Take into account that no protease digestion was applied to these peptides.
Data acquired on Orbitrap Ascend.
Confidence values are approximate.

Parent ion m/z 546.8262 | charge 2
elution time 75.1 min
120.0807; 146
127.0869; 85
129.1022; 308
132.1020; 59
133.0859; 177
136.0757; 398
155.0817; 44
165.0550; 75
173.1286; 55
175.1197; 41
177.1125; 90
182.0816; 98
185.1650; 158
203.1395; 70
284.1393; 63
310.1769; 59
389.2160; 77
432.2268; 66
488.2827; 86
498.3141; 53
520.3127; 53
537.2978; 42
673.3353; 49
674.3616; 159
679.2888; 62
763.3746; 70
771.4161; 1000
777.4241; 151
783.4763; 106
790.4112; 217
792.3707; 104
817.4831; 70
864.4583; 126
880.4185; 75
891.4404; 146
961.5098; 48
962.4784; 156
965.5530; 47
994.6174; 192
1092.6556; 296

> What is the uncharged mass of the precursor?
Neutral mass = 2 × (m/z − 1.00728) = 1091.638 Da.

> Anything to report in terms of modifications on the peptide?
No, none.

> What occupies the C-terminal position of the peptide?
The residue is tyrosine (Y).

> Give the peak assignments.
182.08 (y1), 310.18 (y2), 520.31 (y4), 817.48 (y7), 783.48 (b7), 120.08 (Imm-F), 136.08 (Imm-Y)

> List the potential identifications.
KFSPLPLKY [near certain]

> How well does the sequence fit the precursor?
Error -0.1 ppm vs. calculated m/z 546.8262.